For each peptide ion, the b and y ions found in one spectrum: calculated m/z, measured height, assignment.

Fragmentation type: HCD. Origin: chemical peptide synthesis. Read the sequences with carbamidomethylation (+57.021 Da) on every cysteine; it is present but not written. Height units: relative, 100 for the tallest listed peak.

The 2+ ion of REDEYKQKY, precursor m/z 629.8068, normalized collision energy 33
310.176	37	y2
401.178	19	b3
475.222	21	b7++
530.221	28	b4
539.270	54	b8++
693.284	28	b5
821.379	100	b6
949.437	45	b7

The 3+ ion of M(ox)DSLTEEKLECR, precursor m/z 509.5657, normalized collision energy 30
175.119	9	y1
263.070	32	b2
289.142	9	y4++
335.150	31	y2
350.102	12	b3
353.189	20	y5++
417.711	32	y6++
464.192	50	y3
482.232	47	y7++
532.756	100	y8++
577.276	76	y4
589.298	42	y9++
632.814	69	y10++
690.327	50	y11++
705.371	20	y5
834.414	22	y6
963.456	9	y7
1064.504	10	y8

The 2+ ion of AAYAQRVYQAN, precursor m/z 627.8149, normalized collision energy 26
133.061	86	y1
143.081	32	b2
204.098	100	y2
306.145	57	b3
332.156	33	y3
377.182	18	b4
380.709	8	b7++
462.240	13	b8++
495.220	29	y4
505.241	19	b5
526.270	97	b9++
556.778	2	y9++
561.788	41	b10++
592.296	100	y10++
594.288	11	y5
661.342	28	b6
750.389	15	y6
760.410	52	b7
878.448	62	y7
923.473	62	b8
949.485	45	y8
1051.532	95	b9
1112.548	15	y9
1122.569	32	b10
1183.585	44	y10

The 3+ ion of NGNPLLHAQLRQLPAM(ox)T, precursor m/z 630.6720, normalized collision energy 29
120.066	55	y1
172.072	65	b2
267.101	41	y2
286.115	58	b3
338.138	6	y3
383.167	2	b4
435.191	58	y4
496.251	7	b5
548.275	6	y5
607.841	5	b11++
609.336	24	b6
641.340	15	y11++
671.871	25	b12++
697.882	9	y12++
728.413	77	b13++
746.394	7	b7
754.424	6	y13++
776.939	14	b14++
802.951	77	y14++
812.458	100	b15++
817.432	6	b8
832.435	6	y7
859.972	8	y15++
885.975	23	b16++
888.483	9	y16++
945.519	6	y8
1073.577	6	y9
1144.614	9	y10
1281.673	7	y11

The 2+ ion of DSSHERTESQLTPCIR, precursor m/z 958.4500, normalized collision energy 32
175.119	11	y1
288.203	4	y2
427.157	3	b4
545.286	12	y4
556.200	3	b5
579.245	3	b10++
646.334	5	y5
680.854	17	y11++
759.418	3	y6
857.420	4	y14++
900.937	100	y15++
942.391	5	b8
974.509	9	y8
1204.599	7	y10
1270.566	5	b11
1371.614	10	b12

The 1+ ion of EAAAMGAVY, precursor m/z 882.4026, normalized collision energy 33
182.081	10	y1
201.087	32	b2
272.124	100	b3
281.150	36	y2
343.161	89	b4
409.208	3	y4
474.202	12	b5
531.223	78	b6
540.249	8	y5
602.260	56	b7
701.329	7	b8

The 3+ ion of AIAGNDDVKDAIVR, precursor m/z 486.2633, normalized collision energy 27
175.119	2	y1
185.128	10	b2
274.187	1	y2
400.753	2	y7++
458.309	2	y4
515.780	1	y9++
572.801	3	y10++
573.336	4	y5
592.301	2	b12++
601.312	15	y11++
636.831	100	y12++
693.373	2	y13++
701.430	4	y6
800.499	2	y7
915.526	1	y8

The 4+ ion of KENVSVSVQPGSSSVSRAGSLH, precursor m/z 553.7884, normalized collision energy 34
156.077	60	y1
214.122	2	y6+++
258.145	2	b2
269.161	4	y2
279.648	1	b5++
356.193	1	y3
364.196	8	y7++
372.188	2	b3
372.698	5	b7++
413.214	3	y4
413.730	2	y8++
414.546	25	y13+++
457.246	5	y9++
471.256	8	b4
484.251	2	y5
500.762	5	y10++
534.788	2	b10++
544.278	11	y11++
558.288	9	b5
572.789	23	y12++
621.315	100	y13++
640.353	4	y6
657.357	12	b6
727.385	18	y7
744.389	21	b7
826.453	6	y8
843.457	12	b8
913.485	5	y9
971.516	3	b9
1000.517	4	y10
1087.549	9	y11
1144.571	6	y12

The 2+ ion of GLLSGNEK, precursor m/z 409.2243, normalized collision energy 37
147.113	43	y1
171.113	48	b2
276.155	32	y2
284.197	2	b3
371.229	1	b4
390.198	20	y3
447.220	36	y4
534.252	100	y5
647.336	28	y6

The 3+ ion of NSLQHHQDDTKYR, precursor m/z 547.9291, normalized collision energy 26
202.082	29	b2
284.166	29	y4++
315.166	14	b3
531.752	29	y8++
538.231	14	b9++
567.325	14	y4
600.281	71	y9++
664.311	57	y10++
720.853	100	y11++
764.369	43	y12++